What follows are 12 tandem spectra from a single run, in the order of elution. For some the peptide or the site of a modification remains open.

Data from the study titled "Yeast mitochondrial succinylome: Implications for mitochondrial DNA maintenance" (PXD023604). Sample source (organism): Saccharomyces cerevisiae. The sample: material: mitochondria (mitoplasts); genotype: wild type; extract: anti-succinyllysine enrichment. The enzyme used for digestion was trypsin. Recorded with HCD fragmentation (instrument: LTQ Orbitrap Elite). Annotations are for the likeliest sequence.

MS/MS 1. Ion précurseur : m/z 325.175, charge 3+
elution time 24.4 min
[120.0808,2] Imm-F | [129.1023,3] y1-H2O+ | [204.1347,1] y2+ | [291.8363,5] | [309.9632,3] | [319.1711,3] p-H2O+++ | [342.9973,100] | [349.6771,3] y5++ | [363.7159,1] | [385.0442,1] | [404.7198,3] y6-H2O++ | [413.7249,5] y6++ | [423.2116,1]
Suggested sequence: FKK(succ)EHGK, likely; FK(succ)KEHGK, long shot
The doubt is over which residue is modified.
Species: Saccharomyces cerevisiae

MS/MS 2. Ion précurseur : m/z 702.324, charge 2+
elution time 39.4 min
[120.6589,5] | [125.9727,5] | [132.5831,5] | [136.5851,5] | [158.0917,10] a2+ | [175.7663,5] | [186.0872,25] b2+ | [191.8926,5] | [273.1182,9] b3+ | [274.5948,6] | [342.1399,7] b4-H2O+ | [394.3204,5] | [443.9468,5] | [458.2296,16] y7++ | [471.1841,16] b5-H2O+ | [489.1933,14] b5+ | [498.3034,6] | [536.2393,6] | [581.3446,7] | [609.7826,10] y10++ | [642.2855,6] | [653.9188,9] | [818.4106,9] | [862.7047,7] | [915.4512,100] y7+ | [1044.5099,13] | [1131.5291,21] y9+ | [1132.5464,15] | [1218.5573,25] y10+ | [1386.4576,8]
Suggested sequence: NASSEPSEAQK(succ)R, very likely
Species: Saccharomyces cerevisiae
Residues the ladder does not order: N1-A2, S4-E5, P6-R12

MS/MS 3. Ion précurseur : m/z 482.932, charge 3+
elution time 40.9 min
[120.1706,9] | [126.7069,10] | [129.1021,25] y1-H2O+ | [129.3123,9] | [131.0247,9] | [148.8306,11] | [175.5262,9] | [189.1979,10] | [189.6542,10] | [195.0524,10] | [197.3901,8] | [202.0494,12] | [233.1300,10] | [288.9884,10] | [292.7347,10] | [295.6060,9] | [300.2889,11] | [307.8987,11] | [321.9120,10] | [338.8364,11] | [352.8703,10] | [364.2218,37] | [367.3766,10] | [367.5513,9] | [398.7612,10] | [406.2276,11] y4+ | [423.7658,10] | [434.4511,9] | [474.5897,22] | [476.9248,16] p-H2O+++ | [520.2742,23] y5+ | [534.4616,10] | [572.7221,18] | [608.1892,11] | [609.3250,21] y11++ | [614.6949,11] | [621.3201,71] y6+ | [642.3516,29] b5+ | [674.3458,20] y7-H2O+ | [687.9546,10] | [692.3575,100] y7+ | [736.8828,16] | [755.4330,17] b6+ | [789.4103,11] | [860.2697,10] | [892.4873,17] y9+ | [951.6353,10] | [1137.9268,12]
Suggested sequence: TKPK(succ)SIATNTGTK, very likely
Species: Saccharomyces cerevisiae
Residues the ladder does not order: T1-K2, P3-K4, T10-K13

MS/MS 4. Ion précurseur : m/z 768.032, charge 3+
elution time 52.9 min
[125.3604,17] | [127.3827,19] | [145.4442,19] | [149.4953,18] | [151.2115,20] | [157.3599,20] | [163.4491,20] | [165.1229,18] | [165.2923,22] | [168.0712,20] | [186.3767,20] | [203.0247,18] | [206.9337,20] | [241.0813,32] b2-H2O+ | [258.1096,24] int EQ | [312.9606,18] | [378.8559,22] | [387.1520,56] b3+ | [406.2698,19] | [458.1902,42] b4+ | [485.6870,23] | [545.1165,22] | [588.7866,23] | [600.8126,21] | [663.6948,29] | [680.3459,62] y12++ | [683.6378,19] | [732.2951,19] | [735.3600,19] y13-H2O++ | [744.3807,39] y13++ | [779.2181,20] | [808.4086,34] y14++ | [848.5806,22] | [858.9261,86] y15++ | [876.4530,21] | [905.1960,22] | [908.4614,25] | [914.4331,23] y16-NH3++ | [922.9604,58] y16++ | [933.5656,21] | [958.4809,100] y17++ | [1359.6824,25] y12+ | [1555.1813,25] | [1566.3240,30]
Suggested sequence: (ac)-SEQAQTQQPAKSTPSKDSNK(succ), likely; (ac)-SEQAQTQQPAK(succ)STPSKDSNK, long shot
The doubt is over which residue is modified.
Species: Saccharomyces cerevisiae

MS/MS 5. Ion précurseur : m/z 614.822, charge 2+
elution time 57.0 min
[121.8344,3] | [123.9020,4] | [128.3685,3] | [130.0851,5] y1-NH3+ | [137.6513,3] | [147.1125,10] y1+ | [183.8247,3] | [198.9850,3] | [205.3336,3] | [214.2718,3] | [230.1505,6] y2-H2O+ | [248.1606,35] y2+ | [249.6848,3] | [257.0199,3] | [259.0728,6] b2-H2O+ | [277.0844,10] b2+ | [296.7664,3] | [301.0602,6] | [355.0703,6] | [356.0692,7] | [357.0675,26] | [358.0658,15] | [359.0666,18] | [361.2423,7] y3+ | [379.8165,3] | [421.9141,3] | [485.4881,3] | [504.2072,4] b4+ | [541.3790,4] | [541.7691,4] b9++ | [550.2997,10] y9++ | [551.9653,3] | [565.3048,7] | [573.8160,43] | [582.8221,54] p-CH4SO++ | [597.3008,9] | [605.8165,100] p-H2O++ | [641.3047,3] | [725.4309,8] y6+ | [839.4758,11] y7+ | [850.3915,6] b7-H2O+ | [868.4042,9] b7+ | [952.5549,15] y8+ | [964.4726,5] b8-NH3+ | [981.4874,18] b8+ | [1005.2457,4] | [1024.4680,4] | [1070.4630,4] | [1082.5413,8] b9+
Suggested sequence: EM(ox)LNHNLITK, near certain
Species: Saccharomyces cerevisiae
Residues the ladder does not order: H5-L7

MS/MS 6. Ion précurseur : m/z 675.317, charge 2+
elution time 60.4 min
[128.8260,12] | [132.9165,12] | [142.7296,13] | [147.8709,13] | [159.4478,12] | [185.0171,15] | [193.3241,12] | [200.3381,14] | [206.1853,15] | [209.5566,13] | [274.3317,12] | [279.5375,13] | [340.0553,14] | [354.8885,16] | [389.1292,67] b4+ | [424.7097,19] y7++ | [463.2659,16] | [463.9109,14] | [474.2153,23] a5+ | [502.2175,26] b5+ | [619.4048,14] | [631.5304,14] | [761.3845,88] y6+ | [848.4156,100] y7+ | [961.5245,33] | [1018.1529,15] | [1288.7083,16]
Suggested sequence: GDTDISPAAM(ox)K(succ)K, toss-up; GDTDISPAAM(ox)KK(succ), toss-up
The doubt is over which residue is modified.
Species: Saccharomyces cerevisiae

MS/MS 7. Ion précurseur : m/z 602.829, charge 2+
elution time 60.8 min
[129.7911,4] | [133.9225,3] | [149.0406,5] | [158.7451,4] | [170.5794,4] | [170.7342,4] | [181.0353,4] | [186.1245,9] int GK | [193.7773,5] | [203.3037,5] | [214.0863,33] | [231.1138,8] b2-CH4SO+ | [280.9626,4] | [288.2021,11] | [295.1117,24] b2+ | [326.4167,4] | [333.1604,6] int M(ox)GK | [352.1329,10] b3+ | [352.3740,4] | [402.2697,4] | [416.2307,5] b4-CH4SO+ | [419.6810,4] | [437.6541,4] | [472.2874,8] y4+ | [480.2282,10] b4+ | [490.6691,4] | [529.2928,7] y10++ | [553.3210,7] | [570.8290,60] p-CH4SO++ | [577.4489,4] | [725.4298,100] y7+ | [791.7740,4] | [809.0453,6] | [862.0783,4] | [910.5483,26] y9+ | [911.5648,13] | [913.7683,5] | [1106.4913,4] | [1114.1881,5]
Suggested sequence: FM(ox)GKPGVLSPR, near certain
Species: Saccharomyces cerevisiae
Residues the ladder does not order: P5-V7, L8-R11

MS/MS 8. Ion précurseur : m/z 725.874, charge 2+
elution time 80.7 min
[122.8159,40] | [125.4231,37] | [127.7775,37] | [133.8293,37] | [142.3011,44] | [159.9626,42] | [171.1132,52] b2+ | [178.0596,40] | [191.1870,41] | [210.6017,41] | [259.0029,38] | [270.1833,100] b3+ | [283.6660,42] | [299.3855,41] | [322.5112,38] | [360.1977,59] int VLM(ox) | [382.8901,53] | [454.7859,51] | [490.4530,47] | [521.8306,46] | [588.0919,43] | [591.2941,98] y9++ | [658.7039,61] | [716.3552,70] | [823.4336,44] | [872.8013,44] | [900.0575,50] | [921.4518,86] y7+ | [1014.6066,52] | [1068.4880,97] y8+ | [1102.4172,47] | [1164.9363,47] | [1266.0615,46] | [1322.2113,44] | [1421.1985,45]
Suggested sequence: AVVLM(ox)GK(succ)NTM(ox)VR, very likely
Species: Saccharomyces cerevisiae
Residues the ladder does not order: A1-V2, G6-R12

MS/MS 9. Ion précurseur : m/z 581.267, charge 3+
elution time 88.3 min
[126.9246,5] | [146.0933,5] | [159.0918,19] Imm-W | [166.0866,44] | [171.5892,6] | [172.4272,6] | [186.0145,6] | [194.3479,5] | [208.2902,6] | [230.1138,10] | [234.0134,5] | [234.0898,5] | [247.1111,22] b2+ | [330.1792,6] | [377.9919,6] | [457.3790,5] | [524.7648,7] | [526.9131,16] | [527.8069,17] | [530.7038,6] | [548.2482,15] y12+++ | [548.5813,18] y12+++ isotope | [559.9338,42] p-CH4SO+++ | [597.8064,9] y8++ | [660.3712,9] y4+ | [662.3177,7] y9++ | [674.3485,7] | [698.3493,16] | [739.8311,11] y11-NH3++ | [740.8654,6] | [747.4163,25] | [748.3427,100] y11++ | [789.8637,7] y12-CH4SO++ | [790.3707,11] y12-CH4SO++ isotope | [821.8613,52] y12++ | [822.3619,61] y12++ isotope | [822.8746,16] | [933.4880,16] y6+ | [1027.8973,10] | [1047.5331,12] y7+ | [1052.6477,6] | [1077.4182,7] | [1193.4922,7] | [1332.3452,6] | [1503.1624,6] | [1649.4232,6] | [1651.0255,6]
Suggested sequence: VM(ox)GDEFNWSEKK(succ)R, toss-up; VM(ox)GDEFNWSEK(succ)KR, toss-up
The doubt is over which residue is modified.
Species: Saccharomyces cerevisiae

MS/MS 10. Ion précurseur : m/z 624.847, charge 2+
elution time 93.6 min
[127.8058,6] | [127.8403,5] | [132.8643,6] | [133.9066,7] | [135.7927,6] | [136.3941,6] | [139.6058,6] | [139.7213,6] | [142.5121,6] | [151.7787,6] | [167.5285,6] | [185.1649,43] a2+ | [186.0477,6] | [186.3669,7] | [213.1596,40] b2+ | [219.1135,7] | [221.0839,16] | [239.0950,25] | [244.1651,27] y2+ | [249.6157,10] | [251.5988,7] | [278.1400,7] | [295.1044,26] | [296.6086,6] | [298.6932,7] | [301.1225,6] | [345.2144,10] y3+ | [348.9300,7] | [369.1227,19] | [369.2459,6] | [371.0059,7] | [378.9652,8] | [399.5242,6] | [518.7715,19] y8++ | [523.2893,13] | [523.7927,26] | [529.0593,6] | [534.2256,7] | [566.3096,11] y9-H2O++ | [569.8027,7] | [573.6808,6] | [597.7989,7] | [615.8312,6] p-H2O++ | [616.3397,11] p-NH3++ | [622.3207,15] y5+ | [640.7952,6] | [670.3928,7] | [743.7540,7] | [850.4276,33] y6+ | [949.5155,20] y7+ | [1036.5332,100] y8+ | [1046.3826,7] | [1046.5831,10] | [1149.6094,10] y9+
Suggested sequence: VLSVK(succ)NYTPK, near certain
Species: Saccharomyces cerevisiae
Residues the ladder does not order: N6-Y7, P9-K10

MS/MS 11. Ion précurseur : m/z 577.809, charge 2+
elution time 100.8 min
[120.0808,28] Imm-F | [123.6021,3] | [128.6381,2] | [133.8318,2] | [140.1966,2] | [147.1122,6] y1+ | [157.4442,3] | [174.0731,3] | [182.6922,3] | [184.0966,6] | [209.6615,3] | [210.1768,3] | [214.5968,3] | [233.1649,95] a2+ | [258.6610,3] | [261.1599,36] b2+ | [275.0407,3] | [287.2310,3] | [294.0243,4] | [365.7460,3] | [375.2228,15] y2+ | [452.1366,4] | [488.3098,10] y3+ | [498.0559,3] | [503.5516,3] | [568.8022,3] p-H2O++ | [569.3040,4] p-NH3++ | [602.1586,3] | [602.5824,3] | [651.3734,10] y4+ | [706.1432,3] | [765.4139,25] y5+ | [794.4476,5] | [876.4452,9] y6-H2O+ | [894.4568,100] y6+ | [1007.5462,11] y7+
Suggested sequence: FIENYLK(succ)K, very likely
Species: Saccharomyces cerevisiae
Residues the ladder does not order: none

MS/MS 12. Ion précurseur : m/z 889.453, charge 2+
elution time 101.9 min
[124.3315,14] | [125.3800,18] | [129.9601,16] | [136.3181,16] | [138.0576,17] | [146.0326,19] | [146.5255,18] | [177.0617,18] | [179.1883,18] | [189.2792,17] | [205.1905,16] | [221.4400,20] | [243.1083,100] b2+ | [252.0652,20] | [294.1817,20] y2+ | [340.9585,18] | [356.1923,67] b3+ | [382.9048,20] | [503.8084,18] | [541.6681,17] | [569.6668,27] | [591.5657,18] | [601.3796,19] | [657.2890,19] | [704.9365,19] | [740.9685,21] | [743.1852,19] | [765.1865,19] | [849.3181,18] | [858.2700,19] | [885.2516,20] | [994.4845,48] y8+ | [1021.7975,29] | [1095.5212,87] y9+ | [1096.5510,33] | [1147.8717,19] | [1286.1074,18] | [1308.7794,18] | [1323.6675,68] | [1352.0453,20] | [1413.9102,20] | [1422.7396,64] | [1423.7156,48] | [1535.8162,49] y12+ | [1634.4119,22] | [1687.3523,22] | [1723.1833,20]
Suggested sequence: NQIVK(succ)TQSQIEDFK, very likely
Species: Saccharomyces cerevisiae
Residues the ladder does not order: N1-Q2, V4-K5, Q7-D12, F13-K14